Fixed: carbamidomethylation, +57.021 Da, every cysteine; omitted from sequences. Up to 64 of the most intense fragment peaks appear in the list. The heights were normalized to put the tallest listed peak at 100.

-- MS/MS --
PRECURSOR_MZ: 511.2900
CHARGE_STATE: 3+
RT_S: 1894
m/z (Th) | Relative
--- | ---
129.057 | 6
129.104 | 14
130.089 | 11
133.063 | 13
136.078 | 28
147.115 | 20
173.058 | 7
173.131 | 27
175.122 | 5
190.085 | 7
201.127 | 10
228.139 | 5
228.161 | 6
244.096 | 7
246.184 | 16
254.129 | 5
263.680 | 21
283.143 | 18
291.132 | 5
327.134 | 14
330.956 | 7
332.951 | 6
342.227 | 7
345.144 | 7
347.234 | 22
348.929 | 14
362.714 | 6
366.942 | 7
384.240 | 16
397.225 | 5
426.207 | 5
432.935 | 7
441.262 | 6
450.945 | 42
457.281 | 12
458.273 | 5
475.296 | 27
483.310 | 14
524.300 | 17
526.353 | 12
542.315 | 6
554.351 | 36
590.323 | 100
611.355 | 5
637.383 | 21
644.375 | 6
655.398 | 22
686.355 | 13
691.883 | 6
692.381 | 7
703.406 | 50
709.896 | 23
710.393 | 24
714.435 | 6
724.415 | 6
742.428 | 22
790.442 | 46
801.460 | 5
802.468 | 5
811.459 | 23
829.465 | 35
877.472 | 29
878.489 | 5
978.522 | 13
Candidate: (carb)-LARVATSSLDQTVK (prob. 99%)
Precursor mass error: +7.6 ppm
Explained intensity: 65%
Bonds covered: 12 of 13
Residues whose order the peaks leave open: L1-A2
Peak assignments: {"y5": 590.323, "y6": 703.406, "y7": 790.442, "b5": 554.351, "b8": 829.465, "y8": 877.472, "y4": 475.296, "int. SL-CO": 173.131, "b8-H2O": 811.459, "b6": 655.398, "y3": 347.234, "b7": 742.428, "b6-H2O": 637.383, "y1": 147.115, "b3": 384.240, "y2": 246.184, "a1": 129.104, "int. DQT-H2O": 327.134, "b4": 483.310, "y9": 978.522, "y4-H2O": 457.281, "a5": 526.353, "y1-NH3": 130.089, "int. SL": 201.127, "int. DQ": 244.096, "int. DQT": 345.144, "b7-H2O 2+": 362.714, "b7-H2O": 724.415, "a7": 714.435, "y4-NH3": 458.273, "b2": 228.139}

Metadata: Sample organism: Homo sapiens. Fragmentation | HCD.